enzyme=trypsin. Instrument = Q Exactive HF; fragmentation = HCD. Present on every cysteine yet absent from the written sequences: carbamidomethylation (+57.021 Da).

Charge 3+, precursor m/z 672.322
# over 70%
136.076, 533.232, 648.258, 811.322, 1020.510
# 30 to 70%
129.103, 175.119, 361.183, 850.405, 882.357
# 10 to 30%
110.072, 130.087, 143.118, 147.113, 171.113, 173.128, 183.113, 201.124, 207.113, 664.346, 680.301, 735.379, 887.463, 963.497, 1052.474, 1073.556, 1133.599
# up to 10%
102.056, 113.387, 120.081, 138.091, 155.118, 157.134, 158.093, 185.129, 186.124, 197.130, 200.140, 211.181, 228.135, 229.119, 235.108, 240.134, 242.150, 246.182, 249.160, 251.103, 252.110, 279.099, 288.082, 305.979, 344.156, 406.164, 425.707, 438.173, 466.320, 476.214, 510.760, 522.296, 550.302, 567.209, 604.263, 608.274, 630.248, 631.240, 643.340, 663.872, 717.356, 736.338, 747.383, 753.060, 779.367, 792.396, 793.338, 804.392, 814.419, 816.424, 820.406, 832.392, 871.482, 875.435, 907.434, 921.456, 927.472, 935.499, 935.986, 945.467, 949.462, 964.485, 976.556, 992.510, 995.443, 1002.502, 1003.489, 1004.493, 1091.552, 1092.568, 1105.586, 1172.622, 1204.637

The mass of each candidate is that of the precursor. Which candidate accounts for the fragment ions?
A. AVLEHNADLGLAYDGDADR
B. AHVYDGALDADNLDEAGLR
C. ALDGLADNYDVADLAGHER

It's A: AVLEHNADLGLAYDGDADR. Matches (b and y ions) = 21 for A, 3 for B and 2 for C.

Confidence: almost certain, 99%
Interpreted peaks: 102.056 [immonium E], 110.072 [immonium H], 136.076 [immonium Y], 143.118 [a_2], 157.134 [internal LA-CO], 158.093 [y_1-NH3], 171.113 [b_2], 175.119 [y_1], 185.129 [internal LA], 201.124 [internal DL-CO], 207.113 [internal AY-CO], 229.119 [internal DL], 235.108 [internal AY], 242.150 [internal GLA], 251.103 [internal YD-CO], 252.110 [internal HN], 279.099 [internal YD], 288.082 [internal DGD], 344.156 [y_3-NH3], 361.183 [y_3], 406.164 [y_7²⁺], 425.707 [b_8²⁺], 438.173 [internal HNAD], 476.214 [y_4], 510.760 [b_10²⁺], 533.232 [y_5], 550.302 [b_5], 630.248 [y_6-H2O], 631.240 [y_6-NH3], 648.258 [y_6], 664.346 [b_6], 735.379 [b_7], 793.338 [y_15-NH3²⁺], 811.322 [y_7], 832.392 [b_8-H2O], 850.405 [b_8], 882.357 [y_8], 935.499 [a_9], 945.467 [b_9-H2O], 963.497 [b_9], 992.510 [a_10], 995.443 [y_9], 1002.502 [b_10-H2O], 1003.489 [b_10-NH3], 1004.493 [b_10-NH3 isotope], 1020.510 [b_10], 1052.474 [y_10], 1133.599 [b_11], 1204.637 [b_12]